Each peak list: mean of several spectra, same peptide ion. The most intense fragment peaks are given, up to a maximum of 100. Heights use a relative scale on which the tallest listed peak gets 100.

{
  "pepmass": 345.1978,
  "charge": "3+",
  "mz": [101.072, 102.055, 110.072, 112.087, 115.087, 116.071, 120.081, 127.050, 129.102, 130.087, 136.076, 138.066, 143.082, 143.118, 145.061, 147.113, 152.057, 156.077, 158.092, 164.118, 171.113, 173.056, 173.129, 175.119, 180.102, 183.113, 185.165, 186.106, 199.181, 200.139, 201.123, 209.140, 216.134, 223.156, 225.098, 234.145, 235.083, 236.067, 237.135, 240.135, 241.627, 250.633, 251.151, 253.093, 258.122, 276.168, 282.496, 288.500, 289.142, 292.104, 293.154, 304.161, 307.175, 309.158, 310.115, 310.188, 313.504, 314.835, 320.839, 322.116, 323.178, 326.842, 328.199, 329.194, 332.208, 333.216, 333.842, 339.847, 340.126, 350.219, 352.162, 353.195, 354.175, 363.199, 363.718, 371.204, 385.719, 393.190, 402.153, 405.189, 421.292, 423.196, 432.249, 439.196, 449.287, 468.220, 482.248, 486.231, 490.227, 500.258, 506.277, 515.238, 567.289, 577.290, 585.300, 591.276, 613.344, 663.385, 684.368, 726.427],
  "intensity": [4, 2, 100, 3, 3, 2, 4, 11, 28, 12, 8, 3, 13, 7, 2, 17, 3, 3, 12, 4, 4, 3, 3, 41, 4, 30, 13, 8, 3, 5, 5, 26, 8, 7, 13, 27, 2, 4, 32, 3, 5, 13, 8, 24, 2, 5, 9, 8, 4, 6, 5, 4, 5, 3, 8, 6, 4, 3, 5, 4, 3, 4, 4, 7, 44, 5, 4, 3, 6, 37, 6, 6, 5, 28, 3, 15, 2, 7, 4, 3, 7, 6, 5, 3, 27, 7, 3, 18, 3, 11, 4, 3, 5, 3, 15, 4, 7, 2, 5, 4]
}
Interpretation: HVLVVDHSK, probability 99%
Modifications: none | Bonds covered: 7 of 8 | From protein: Deoxyribose operon repressor (deoR, P0ACK5) | Taxon: Escherichia coli
Ion assignments: y1 +K at 147.113, y2 +S at 234.145, y3 +H at 371.204, y3²⁺ at 186.106, y4 +D at 486.231, y5 +V at 585.300, y5²⁺ at 293.154, y6 +V at 684.368, b2 +HV at 237.135, b3 +L at 350.219, b4 +V at 449.287, b6 +VD at 663.385, y1-H2O at 129.102, y1-NH3 at 130.087, y2-H2O at 216.134, y3-H2O at 353.195, y3-NH3 at 354.175, y4-H2O at 468.220, y5-H2O at 567.289, b3-H2O at 332.208, a2 at 209.140, a4 at 421.292, int HS at 225.098, int DH at 253.093, int DHS-H2O at 322.116, int DHS at 340.126, int VDH at 352.162, int VDHS at 439.196, H immonium at 110.072, b3-H2O iso1 at 333.216

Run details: The sample comes from Escherichia coli. Fragmentation type: HCD.